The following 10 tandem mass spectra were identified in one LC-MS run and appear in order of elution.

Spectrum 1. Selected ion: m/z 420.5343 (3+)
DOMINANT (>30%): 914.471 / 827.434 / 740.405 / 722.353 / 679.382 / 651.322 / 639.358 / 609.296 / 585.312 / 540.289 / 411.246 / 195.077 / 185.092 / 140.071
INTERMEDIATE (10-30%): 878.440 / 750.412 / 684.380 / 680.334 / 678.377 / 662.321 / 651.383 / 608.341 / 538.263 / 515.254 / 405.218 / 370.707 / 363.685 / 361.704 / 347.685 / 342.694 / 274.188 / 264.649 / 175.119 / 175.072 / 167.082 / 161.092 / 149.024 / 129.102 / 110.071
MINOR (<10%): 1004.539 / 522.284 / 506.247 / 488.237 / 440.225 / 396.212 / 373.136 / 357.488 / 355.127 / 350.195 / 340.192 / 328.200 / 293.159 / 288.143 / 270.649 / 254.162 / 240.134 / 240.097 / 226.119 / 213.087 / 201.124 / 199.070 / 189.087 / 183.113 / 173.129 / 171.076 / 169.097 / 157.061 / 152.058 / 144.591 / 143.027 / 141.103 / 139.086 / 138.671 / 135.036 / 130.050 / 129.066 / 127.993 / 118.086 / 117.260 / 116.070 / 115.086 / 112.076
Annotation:
- 175.12: y1 +R
- 274.19: y2 +V
- 411.25: y3 +H
- 540.29: y4 +E
- 270.65: y4++
- 639.36: y5 +V
- 740.41: y6 +T
- 370.71: y6++
- 827.43: y7 +S
- 914.47: y8 +S
- 515.25: y9++ +D
- 522.28: y4-H2O
- 361.70: y6-H2O++
- 405.22: y7-H2O++
- 506.25: y9-H2O++
- 213.09: b2-H2O
- 110.07: H immonium
Ranked matches:
1. ETDSSTVEHVR - almost certain
Observed mass: 1258.581 Da

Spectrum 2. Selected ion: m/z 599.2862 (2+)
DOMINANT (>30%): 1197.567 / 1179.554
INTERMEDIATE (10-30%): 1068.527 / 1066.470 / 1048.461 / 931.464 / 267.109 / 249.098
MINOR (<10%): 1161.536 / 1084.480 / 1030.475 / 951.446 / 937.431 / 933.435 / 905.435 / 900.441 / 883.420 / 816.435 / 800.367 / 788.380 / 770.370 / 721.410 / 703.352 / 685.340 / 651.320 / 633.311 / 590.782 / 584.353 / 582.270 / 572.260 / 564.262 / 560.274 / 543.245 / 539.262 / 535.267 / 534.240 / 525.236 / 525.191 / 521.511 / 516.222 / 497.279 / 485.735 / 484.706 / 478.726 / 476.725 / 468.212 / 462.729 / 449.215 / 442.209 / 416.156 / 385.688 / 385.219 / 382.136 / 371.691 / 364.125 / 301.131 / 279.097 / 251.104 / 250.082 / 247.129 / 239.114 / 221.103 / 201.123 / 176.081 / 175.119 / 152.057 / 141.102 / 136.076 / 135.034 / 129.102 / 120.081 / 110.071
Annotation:
- 247.13: y2 +DL
- 703.35: y5 +RHY
- 816.44: y6 +I
- 931.46: y7 +D
- 1068.53: y8 +H
- 267.11: b2 +EH
- 382.14: b3 +D
- 651.32: b5 +IR
- 788.38: b6 +H
- 951.45: b7 +Y
- 1066.47: b8 +D
- 685.34: y5-H2O
- 249.10: b2-H2O
- 364.13: b3-H2O
- 633.31: b5-H2O
- 770.37: b6-H2O
- 385.69: b6-H2O++
- 933.44: b7-H2O
- 1048.46: b8-H2O
- 239.11: a2
- 1197.57: prec
- 251.10: internal-YD-CO
- 279.10: internal-YD
- 301.13: internal-HY
- 385.22: internal-DIR
- 416.16: internal-HYD
- 572.26: internal-RHYD
- 110.07: H immonium
- 136.08: Y immonium
Ranked matches:
1. EHDIRHYDL - almost certain
Observed mass: 1196.558 Da

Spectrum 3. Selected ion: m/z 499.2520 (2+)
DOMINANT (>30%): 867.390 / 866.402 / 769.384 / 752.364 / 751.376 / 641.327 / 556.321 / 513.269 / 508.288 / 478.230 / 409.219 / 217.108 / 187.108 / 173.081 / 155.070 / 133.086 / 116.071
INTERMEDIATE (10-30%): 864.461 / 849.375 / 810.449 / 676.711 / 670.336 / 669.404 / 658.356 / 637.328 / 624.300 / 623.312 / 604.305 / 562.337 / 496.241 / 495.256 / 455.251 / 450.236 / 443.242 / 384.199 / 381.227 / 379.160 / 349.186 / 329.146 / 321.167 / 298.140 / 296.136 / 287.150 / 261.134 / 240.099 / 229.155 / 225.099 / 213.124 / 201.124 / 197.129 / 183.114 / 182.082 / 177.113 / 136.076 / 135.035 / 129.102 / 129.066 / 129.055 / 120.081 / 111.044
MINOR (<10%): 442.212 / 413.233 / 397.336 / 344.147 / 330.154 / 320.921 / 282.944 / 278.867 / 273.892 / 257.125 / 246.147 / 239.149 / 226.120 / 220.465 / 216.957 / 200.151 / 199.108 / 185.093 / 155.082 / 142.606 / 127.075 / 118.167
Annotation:
- 246.15: y2 +NL
- 225.10: b2 +SH
- 296.14: b3 +A
- 409.22: b4 +I
- 508.29: b5 +V
- 637.33: b6 +E
- 752.36: b7 +D
- 866.40: b8 +N
- 344.15: y3-NH3
- 849.38: b8-NH3
- 381.23: a4
Ranked matches:
1. SHAIVEDNL - highly likely
Observed mass: 996.489 Da

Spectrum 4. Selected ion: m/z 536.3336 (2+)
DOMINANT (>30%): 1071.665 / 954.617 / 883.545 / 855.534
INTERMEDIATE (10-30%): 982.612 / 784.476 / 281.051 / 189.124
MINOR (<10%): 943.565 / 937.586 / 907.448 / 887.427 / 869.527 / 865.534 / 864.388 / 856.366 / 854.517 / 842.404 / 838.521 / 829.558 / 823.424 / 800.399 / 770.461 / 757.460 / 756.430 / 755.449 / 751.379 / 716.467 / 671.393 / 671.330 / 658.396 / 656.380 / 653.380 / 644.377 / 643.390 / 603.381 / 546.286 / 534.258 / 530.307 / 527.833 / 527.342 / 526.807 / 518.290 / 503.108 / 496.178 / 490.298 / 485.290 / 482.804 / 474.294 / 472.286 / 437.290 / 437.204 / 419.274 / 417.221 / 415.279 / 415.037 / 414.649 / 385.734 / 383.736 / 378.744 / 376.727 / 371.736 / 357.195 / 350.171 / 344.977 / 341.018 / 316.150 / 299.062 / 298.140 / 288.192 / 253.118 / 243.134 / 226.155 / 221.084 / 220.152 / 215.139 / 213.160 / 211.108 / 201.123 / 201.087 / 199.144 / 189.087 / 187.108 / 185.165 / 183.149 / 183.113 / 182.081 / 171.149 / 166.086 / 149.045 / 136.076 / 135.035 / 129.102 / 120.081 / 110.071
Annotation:
- 189.12: y2 +VA
- 288.19: y3 +V
- 943.57: y9
- 472.29: y9++
- 226.16: b2 +KP
- 357.20: b3 +M
- 485.29: b4 +K
- 671.39: b6 +SV
- 784.48: b7 +L
- 883.55: b8 +V
- 982.61: b9 +V
- 653.38: b6-H2O
- 383.74: b7-H2O++
- 865.53: b8-H2O
- 482.80: b9-H2O++
- 954.62: a9
- 1071.67: prec
- 656.38: internal-PMKSVL
Ranked matches:
1. KPMKSVLVVA - almost certain
Observed mass: 1070.653 Da

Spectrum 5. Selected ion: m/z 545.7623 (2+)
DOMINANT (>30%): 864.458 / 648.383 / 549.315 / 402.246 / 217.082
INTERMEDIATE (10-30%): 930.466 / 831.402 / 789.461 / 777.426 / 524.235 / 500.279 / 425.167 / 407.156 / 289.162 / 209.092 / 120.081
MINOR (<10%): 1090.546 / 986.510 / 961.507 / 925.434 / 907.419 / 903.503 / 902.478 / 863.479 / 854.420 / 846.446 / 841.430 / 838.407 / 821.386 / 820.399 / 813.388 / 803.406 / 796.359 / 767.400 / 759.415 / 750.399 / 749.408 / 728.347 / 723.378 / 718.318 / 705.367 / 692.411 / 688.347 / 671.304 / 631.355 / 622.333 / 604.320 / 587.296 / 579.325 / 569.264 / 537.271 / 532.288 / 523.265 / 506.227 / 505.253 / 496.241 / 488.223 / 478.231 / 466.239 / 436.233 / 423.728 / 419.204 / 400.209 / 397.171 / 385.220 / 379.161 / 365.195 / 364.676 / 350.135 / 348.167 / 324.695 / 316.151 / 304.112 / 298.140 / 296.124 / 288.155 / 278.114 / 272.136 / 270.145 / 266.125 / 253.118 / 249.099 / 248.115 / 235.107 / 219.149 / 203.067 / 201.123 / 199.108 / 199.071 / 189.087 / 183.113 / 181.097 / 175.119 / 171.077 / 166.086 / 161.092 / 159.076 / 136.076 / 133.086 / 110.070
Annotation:
- 166.09: y1 +F
- 253.12: y2 +S
- 266.13: b2 +QH
- 365.20: b3 +V
- 436.23: b4 +A
- 523.27: b5 +S
- 622.33: b6 +V
- 723.38: b7 +T
- 838.41: b8 +D
- 925.43: b9 +S
- 235.11: y2-H2O
- 350.14: y3-H2O
- 248.12: b2-H2O
- 249.10: b2-NH3
- 348.17: b3-NH3
- 419.20: b4-NH3
- 505.25: b5-H2O
- 604.32: b6-H2O
- 705.37: b7-H2O
- 820.40: b8-H2O
- 821.39: b8-NH3
- 907.42: b9-H2O
- 110.07: H immonium
- 120.08: F immonium
Ranked matches:
1. QHVASVTDSF - highly likely
Observed mass: 1089.510 Da
Likely interfering peptide: EPSEVFINR/2 at m/z 545.78, with y1 175.12, y2 289.16, y3 402.25, y4 549.32, y5 648.38, y6 777.43, y7 864.46, y8 961.51

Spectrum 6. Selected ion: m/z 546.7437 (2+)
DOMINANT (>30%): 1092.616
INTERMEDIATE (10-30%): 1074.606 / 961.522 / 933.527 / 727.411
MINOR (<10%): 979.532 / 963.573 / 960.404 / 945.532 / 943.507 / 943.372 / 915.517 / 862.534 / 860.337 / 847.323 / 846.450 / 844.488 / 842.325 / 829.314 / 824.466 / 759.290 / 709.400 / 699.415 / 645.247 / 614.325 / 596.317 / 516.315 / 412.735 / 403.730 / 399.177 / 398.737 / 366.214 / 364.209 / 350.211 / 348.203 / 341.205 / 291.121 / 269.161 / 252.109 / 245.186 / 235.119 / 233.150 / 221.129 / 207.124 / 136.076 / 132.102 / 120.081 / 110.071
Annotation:
- 132.10: y1 +L
- 233.15: y2 +T
- 252.11: b2 +NH
- 399.18: b3 +F
- 645.25: b5 +MD
- 759.29: b6 +N
- 860.34: b7 +T
- 842.33: b7-H2O
- 943.37: b8-H2O
- 110.07: H immonium
- 120.08: F immonium
Ranked matches:
1. NHFMDNTTL - highly likely
Observed mass: 1091.473 Da
Likely interfering peptide: ETIRNIPHL/2 at m/z 546.81, with y2 269.16, y3 366.21, b5 614.33, b6 727.41, b7 824.47, b8 961.52, y8 963.57

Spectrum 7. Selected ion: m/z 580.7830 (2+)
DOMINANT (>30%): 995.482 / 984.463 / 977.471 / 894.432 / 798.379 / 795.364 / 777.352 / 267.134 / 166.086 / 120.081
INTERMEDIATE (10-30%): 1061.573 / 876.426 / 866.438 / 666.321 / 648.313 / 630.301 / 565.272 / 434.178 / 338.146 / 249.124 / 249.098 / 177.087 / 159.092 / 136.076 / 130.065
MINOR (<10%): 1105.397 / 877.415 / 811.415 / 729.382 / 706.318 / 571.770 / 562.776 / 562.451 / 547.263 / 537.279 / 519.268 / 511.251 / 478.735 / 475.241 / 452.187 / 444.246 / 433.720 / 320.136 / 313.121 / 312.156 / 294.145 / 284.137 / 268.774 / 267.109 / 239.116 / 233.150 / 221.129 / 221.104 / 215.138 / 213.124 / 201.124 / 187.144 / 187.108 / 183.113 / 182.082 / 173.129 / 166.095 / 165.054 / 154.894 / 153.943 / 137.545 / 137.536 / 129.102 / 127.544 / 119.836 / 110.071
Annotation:
- 166.09: y1 +F
- 267.13: y2 +T
- 267.11: b2 +EH
- 338.15: b3 +A
- 452.19: b4 +N
- 565.27: b5 +L
- 666.32: b6 +T
- 795.36: b7 +E
- 894.43: b8 +V
- 995.48: b9 +T
- 249.12: y2-H2O
- 249.10: b2-H2O
- 320.14: b3-H2O
- 434.18: b4-H2O
- 547.26: b5-H2O
- 648.31: b6-H2O
- 777.35: b7-H2O
- 876.43: b8-H2O
- 977.47: b9-H2O
- 239.12: a2
- 537.28: a5
- 866.44: a8
- 173.13: internal-VT-CO
- 183.11: internal-VT-H2O
- 187.14: internal-LT-CO
- 201.12: internal-VT
- 215.14: internal-LT
- 110.07: H immonium
- 120.08: F immonium
Ranked matches:
1. EHANLTEVTF - almost certain
Observed mass: 1159.551 Da

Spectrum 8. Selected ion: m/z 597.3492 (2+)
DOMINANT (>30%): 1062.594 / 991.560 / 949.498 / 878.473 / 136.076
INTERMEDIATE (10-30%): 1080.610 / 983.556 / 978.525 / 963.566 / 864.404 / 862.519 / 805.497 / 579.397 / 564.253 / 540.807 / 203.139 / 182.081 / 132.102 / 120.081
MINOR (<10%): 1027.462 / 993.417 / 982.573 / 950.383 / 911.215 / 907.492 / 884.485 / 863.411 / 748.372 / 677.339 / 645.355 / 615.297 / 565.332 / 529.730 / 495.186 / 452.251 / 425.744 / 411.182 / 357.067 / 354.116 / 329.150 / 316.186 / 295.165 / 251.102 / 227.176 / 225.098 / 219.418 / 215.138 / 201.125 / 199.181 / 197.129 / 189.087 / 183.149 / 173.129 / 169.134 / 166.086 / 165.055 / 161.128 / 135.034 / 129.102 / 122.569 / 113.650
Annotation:
- 132.10: y1 +L
- 203.14: y2 +A
- 615.30: y6
- 884.49: y8 +RL
- 983.56: y9 +V
- 1080.61: y10 +P
- 540.81: y10++
- 579.40: b5
- 805.50: b7 +PE
- 862.52: b8 +G
- 991.56: b9 +E
- 1062.59: b10 +A
- 183.15: a2
- 963.57: a9
Ranked matches:
1. LPVRLPEGEAL - almost certain
Observed mass: 1192.684 Da

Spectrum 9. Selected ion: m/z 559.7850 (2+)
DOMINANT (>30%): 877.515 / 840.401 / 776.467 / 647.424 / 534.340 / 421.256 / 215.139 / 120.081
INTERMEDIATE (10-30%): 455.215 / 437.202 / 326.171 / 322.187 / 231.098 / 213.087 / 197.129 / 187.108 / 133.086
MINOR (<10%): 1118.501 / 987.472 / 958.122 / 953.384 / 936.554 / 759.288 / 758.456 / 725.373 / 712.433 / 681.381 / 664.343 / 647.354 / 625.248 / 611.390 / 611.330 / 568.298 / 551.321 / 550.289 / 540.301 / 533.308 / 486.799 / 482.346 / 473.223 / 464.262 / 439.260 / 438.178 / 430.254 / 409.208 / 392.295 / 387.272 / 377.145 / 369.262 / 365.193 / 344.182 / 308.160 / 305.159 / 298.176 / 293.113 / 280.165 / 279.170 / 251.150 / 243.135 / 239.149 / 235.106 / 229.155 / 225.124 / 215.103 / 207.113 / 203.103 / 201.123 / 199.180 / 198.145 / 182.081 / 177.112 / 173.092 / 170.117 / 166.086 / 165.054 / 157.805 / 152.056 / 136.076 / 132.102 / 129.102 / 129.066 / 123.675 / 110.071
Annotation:
- 132.10: y1 +L
- 279.17: y2 +F
- 251.15: b2 +LH
- 365.19: b3 +N
- 464.26: b4 +V
- 611.33: b5 +F
- 725.37: b6 +N
- 840.40: b7 +D
- 987.47: b8 +F
- 110.07: H immonium
- 120.08: F immonium
Ranked matches:
1. LHNVFNDFL - highly likely
Observed mass: 1117.555 Da
Likely interfering peptide: ELTEILVRF/2 at m/z 560.32, with y1 166.09, b2 243.14, y2 322.19, b3 344.18, y3 421.26, b4 473.22, y4 534.34, y5 647.42, y6 776.47, y7 877.52

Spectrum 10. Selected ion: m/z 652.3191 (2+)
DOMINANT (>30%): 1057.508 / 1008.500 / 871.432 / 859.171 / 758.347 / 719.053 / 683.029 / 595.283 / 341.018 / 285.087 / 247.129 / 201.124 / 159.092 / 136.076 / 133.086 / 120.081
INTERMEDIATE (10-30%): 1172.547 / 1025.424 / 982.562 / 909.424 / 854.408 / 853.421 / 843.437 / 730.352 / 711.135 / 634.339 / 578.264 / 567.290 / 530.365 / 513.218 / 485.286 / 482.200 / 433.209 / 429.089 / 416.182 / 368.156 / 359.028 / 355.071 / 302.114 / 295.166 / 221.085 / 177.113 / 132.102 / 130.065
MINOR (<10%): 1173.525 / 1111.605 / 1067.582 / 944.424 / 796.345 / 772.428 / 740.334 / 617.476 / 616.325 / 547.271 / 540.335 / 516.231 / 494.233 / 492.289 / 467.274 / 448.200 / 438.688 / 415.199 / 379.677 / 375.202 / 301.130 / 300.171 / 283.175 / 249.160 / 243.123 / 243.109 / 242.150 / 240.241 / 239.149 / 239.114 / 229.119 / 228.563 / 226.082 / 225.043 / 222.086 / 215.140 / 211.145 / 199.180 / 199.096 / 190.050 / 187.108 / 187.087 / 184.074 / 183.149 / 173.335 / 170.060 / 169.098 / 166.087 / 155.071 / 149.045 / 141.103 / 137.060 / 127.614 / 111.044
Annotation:
- 132.10: y1 +I
- 247.13: y2 +D
- 433.21: y3 +W
- 239.11: b2 +TH
- 368.16: b3 +E
- 482.20: b4 +N
- 595.28: b5 +I
- 758.35: b6 +Y
- 379.68: b6++
- 871.43: b7 +L
- 1057.51: b8 +W
- 1172.55: b9 +D
- 229.12: y2-H2O
- 415.20: y3-H2O
- 740.33: b6-H2O
- 853.42: b7-H2O
- 854.41: b7-NH3
- 567.29: a5
- 730.35: a6
- 843.44: a7
- 494.23: internal-HENI
- 578.26: internal-YLWD
- 136.08: Y immonium
- 159.09: W immonium
Ranked matches:
1. THENIYLWDI - almost certain
Observed mass: 1302.624 Da

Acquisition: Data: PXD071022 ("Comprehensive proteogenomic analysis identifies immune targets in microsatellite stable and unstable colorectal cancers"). The sample analysed here came from Homo sapiens. Recorded for this sample: material: primary tumor tissue (colon); clinical group: colorectal adenocarcinoma; extract: HLA class I peptides (W6/32 immunoprecipitation). Undigested sample; no protease applied. What were the spectra measured on? Orbitrap Ascend.